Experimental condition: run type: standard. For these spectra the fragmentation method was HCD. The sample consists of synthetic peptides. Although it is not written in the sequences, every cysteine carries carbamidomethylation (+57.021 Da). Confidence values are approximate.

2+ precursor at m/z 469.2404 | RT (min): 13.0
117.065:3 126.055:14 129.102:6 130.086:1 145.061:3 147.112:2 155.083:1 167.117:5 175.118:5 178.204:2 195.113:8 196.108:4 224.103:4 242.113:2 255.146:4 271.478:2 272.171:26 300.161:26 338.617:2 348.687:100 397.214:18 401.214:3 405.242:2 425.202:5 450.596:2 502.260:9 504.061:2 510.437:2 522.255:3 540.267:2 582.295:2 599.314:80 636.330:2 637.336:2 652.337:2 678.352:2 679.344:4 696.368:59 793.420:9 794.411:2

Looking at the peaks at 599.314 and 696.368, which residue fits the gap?
gap=97.054; residue=proline (P); residue mass=97.053

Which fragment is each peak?
117.065 a2
145.061 b2
167.117 int(PP-CO)
175.118 y1
195.113 int(PP)
224.103 b3-H2O
242.113 b3
255.146 y2-NH3
272.171 y2
300.161 y5²⁺
348.687 y6²⁺
397.214 y7²⁺
401.214 y3
425.202 int(PPTE)
502.260 y4
522.255 int(PPPTE)
599.314 y5
678.352 y6-H2O
679.344 y6-NH3
696.368 y6
793.420 y7

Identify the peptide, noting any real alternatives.
GSPPPTEPR [confident, 99%]